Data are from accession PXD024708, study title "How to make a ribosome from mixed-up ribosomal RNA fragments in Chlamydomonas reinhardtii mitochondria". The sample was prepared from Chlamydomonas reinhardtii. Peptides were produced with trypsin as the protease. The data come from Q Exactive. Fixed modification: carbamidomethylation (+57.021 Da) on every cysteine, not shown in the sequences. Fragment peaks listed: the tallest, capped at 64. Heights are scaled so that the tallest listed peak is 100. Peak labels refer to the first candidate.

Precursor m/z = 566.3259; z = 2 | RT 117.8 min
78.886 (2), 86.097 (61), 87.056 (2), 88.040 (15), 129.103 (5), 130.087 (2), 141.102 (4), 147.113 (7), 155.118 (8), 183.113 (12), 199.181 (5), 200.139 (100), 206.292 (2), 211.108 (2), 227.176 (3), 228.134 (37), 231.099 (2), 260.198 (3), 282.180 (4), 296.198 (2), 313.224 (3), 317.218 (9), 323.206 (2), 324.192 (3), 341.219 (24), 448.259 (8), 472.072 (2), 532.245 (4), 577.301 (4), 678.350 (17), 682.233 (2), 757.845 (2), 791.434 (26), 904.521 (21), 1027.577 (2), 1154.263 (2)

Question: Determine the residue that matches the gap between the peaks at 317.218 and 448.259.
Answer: Here the gap is 131.041, a match for methionine (M) with its residue mass of 131.040.

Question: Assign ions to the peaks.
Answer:
147.113 → y1 +K
260.198 → y2 +L
317.218 → y3 +G
448.259 → y4 +M
577.301 → y5 +E
678.350 → y6 +T
791.434 → y7 +L
904.521 → y8 +L
228.134 → b2 +NL
341.219 → b3 +L
129.103 → y1-18
130.087 → y1-17
211.108 → b2-17
323.206 → b3-18
324.192 → b3-17
87.056 → a1
200.139 → a2
313.224 → a3
199.181 → internal LL-28
227.176 → internal LL
231.099 → internal TE
86.097 → imm. L/I

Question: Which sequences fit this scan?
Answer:
* NLLLTEMGLK (confident)

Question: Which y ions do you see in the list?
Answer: y1, y2, y3, y4, y5, y6, y7 and y8.